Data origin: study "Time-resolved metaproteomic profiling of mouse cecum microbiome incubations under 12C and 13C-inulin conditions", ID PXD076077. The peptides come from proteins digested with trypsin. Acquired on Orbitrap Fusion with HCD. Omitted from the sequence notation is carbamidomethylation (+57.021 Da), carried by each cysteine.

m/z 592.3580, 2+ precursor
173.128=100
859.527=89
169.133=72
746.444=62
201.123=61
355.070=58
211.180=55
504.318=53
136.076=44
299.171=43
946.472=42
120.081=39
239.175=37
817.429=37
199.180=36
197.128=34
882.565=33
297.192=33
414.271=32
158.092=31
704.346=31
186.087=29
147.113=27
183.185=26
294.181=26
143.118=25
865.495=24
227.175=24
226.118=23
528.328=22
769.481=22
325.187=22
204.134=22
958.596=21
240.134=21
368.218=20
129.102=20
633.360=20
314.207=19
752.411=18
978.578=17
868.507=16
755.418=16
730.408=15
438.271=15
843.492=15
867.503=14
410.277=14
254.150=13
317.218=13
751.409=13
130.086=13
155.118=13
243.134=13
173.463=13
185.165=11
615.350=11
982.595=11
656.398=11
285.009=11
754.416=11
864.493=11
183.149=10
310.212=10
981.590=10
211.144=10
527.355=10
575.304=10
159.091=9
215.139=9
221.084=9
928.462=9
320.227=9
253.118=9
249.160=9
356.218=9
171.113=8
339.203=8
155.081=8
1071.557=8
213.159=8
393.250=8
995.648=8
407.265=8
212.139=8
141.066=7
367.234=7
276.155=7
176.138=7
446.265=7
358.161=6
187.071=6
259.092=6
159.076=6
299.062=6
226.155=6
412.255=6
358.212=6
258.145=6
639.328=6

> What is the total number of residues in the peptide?
Number of residues: 11.

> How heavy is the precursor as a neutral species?
By the relation M = (m/z − 1.00728) × 2, M is 1182.701 Da.

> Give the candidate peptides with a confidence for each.
1) AGPVLLEPIFK (confidence 0.99)

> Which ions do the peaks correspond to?
120.08 (imm. F) | 129.10 (y1-H2O+) | 130.09 (y1-NH3+) | 147.11 (y1+) | 226.12 (b3+) | 254.15 (int(GPV)) | 294.18 (y2+) | 297.19 (a4+) | 310.21 (int(PVL)) | 325.19 (b4+) | 356.22 (int(LLE)) | 358.21 (int(PIF)) | 367.23 (int(GPVL)) | 407.27 (y3+) | 410.28 (a5+) | 438.27 (b5+) | 504.32 (y4+) | 528.33 (y9++) | 615.35 (y5-H2O+) | 633.36 (y5+) | 746.44 (y6+) | 859.53 (y7+) | 958.60 (y8+)

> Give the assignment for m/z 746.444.
Ion: y6+. m/z: 746.444. Corresponds to the last 6 residues (LEPIFK), charge 1+.

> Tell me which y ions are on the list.
y1, y2, y3, y4, y5, y6, y7, y8 and y9.